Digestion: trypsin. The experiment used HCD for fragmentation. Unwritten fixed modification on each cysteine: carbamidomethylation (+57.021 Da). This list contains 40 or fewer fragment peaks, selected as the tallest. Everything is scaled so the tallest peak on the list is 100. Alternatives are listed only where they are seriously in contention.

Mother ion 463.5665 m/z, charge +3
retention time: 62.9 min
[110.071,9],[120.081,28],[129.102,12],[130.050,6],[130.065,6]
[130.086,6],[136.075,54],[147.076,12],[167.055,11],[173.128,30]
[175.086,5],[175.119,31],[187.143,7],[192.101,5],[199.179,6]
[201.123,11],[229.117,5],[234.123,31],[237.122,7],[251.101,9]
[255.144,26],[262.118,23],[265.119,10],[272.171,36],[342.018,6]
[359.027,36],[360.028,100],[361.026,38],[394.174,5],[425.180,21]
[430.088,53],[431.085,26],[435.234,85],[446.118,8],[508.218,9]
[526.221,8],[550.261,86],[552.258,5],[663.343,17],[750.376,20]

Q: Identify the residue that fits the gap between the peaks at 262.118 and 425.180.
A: They sit 163.062 apart, and that matches tyrosine (Y) (residue mass 163.063).

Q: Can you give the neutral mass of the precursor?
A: Computed: 1387.678 Da. Method: (m/z − 1.00728) × 3.

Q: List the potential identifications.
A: NFYTLSIDYPR
Certainty: very high

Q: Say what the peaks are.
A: 175.119 y1 +R, 272.171 y2 +P, 435.234 y3 +Y, 550.261 y4 +D, 663.343 y5 +I, 750.376 y6 +S, 262.118 b2 +NF, 425.180 b3 +Y, 255.144 y2-NH3, 508.218 b4-H2O, 234.123 a2, 173.128 LS-CO internal, 201.123 LS internal, 229.117 ID internal, 237.122 YT-CO internal, 265.119 YT internal, 120.081 immonium F, 136.075 immonium Y

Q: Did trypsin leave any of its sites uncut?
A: None present.

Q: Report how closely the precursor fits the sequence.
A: A theoretical m/z of 463.5663 puts the error at +0.3 ppm.